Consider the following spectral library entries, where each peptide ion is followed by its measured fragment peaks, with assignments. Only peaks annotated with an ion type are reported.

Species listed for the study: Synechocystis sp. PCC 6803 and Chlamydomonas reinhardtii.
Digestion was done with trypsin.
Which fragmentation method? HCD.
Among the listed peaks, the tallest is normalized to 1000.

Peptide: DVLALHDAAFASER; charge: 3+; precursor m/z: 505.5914
120.081: 254 <Imm-F>
187.108: 1000 <a2>
215.102: 218 <b2>
253.094: 166 <int. HD>
391.195: 117 <y3>
462.231: 153 <y4>
502.233: 449 <y9^2>
609.300: 205 <y5>
650.834: 140 <y12^2>
680.336: 211 <y6>
751.375: 244 <y7>
866.404: 413 <y8>
1003.453: 147 <y9>
Reliability: 0.99